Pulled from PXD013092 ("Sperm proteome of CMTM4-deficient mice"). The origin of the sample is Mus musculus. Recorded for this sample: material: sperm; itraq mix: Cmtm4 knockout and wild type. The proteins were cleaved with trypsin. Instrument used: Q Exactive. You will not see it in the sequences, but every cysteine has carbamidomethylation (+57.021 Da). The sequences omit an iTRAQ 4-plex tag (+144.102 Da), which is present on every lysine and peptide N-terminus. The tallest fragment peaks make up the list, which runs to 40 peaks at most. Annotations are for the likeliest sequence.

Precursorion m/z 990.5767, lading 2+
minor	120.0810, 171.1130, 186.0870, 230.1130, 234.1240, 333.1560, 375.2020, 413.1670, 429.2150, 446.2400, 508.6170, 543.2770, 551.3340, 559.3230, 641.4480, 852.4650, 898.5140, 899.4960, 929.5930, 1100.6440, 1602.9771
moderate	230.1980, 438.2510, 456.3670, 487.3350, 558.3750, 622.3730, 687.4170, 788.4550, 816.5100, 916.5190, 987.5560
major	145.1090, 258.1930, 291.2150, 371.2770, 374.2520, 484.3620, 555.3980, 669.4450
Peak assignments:
y(1) +K: 291.2150
y(2) +M[Oxidation]: 438.2510
y(3) +L: 551.3340
y(4) +A: 622.3730
y(6) +TE: 852.4650
b(1) +I: 258.1930
b(2) +L: 371.2770
b(3) +L: 484.3620
b(4) +A: 555.3980
b(5) +N: 669.4450
b(6) +F: 816.5100
b(7) +L: 929.5930
y(2)-CH4SO: 374.2520
y(3)-CH4SO: 487.3350
y(4)-CH4SO: 558.3750
y(5)-CH4SO: 687.4170
y(7)-CH4SO: 916.5190
y(8)-CH4SO: 987.5560
y(9)-CH4SO: 1100.6440
a(1): 230.1980
a(3): 456.3670
a(5): 641.4480
internal AN: 186.0870
internal QT: 230.1130
internal ANF: 333.1560
internal NFL: 375.2020
internal LANF: 446.2400
imm(F): 120.0810
cleaved tag: 145.1090
Best candidate: ILLANFLAQTEALM[Oxidation]K
Probability: 0.99
Alternative assignments: none found
Calculated mass: 1979.1369 Da; Precursor error: +1.0 ppm; Backbone bonds with an ion: 12 of 14; Neutral mass: 1979.139 Da; Stretches of unproven order: A8-Q9, T10-E11